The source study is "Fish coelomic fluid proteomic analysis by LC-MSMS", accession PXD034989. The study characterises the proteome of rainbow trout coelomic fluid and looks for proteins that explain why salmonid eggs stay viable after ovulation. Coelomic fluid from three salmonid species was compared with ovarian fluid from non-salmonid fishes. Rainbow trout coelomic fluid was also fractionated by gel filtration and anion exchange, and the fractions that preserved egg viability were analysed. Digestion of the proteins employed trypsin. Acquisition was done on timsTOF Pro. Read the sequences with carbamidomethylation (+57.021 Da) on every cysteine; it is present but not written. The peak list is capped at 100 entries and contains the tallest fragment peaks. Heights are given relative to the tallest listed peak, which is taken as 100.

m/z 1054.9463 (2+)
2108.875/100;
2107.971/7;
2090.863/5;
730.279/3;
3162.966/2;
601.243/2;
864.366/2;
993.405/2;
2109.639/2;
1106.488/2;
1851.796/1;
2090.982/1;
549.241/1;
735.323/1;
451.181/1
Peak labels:
549.241	y4
735.323	y5 +W
864.366	y6 +E
993.405	y7 +E
1106.488	y8 +L
1851.796	y14
601.243	b5
730.279	b6 +E
2108.875	prec
Matches: {"CPQSQECLLEEWVCDR": "90%"}
Elemental formula: C86H133N25O31S3
Mass error: +0.9 ppm
Share of listed intensity explained: 86%
Backbone bonds with an ion: 8 of 15
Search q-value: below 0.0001
Order not shown by the fragments: C1-P2, Q3-Q5, C7-L8, V13-R16